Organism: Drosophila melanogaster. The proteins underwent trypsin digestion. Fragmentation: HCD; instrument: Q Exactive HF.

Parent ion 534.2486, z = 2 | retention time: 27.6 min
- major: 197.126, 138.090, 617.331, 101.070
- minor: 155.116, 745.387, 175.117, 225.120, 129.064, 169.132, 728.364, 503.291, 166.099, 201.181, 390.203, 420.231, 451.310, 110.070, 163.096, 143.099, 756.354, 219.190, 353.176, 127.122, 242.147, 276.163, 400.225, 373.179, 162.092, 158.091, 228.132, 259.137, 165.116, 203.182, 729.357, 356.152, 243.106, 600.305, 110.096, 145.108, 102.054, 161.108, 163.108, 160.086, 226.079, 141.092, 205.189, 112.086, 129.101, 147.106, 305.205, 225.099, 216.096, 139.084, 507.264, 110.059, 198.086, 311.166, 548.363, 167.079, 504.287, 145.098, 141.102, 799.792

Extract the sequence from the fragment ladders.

Taking the precursor at m/z 534.2486 with its charge of 2+, we get a neutral mass of 1066.483 Da.

y series from the C-terminal end, starting value H2O + H+ (19.018):
y1 175.117: +156.099 = R
y2 276.163: +101.046 = T
y3 390.203: +114.040 = N
y4 503.291: +113.088 = L/I
y5 617.331: +114.040 = N
y6 745.387: +128.056 = Q
The whole peptide (MH+) lies 322.10 above the last y ion, matching a gap (residues unknown)

Sequence with mass gaps: [322.10]QNLNTR. L = Leu or Ile.

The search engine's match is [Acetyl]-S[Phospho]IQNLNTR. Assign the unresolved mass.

322.10 = [Acetyl]-S[Phospho]I (calculated 322.093)
Total: 1066.481 Da calculated, 1066.483 Da from the precursor.

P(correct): 99%
Fragment assignments:
immonium Q 101.070
immonium R-NH3 112.086
y1-NH3 158.091
y1 175.117
b2-H3PO4 225.120
y2-NH3 259.137
y2 276.163
b3-H3PO4 353.176
y3-NH3 373.179
y3 390.203
y4 503.291
y5-NH3 600.305
y5 617.331
y6-NH3 728.364
y6 745.387